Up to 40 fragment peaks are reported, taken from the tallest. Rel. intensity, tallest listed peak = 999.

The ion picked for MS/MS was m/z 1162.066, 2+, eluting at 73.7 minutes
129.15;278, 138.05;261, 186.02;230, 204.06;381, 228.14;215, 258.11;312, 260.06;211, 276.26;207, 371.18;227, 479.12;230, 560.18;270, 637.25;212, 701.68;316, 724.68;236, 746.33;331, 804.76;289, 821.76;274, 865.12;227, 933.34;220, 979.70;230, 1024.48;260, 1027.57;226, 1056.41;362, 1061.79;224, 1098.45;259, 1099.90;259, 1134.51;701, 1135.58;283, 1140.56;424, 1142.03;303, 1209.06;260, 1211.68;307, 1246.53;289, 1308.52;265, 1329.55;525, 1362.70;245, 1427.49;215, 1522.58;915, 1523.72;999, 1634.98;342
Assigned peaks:
276.26	y2
1522.58	y14
933.34	y17^2
560.18	b6
1634.98	b16
129.15	y1-H2O
258.11	y2-H2O
371.18	y3-H2O
260.06	a3
1523.72	y14+i
Suggested sequence: SSIGNTIQPSQAATFMNDAIEK (0.60)
Precursor neutral mass: 2322.117 Da

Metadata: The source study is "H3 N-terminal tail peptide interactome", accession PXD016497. The material is from Xenopus laevis. Conditions of this sample: material: egg extract; extract: biotinylated H3.3 N-terminal tail peptide pull-down, streptavidin beads. The protein sample was treated with trypsin for digestion. The fragmentation method was HCD, and the measurements were made on Orbitrap Fusion. Fragment m/z values are accurate only to about 0.5.